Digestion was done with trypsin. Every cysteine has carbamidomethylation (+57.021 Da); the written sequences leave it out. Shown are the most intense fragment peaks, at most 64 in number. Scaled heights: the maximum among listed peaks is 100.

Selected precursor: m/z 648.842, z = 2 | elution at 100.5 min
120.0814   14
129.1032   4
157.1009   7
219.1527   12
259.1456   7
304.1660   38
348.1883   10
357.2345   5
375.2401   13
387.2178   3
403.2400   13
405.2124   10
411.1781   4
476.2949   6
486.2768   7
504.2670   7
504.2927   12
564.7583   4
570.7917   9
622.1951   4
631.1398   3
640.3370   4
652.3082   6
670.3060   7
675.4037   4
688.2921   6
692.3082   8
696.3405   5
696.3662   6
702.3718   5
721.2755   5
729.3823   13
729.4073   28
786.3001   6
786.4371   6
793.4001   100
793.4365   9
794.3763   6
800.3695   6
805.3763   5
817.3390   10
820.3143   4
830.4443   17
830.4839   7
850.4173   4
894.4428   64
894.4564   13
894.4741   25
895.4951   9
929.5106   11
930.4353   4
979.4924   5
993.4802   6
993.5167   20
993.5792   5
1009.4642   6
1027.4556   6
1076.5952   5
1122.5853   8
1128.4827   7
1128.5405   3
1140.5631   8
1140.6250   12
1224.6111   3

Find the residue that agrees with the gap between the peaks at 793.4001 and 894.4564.
The peaks are 101.0563 apart, matching threonine (T) with residue mass 101.0477.

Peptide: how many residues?
11 residues long.

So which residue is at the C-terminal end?
That is arginine (R).

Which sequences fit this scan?
GVFVTPNM[Oxidation]FIR [99%]

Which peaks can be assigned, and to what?
120.08 imm(F) | 129.10 a2 | 304.17 b3 | 348.19 internal FVT | 375.24 a4 | 403.24 b4 | 486.28 b5-H2O | 570.79 y9(2+) | 640.34 prec-NH3(2+) | 696.34 y5 | 729.41 y6-CH4SO | 793.40 y6 | 894.46 y7 | 993.52 y8 | 1009.46 b9 | 1122.59 b10

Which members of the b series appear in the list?
b3, b4, b9 and b10.

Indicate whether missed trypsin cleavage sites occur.
There are none.

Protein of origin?
Hemoglobinase (D915_002224, A0A4E0RW83), residues 103 to 113.

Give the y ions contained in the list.
y5, y6, y7, y8 and y9.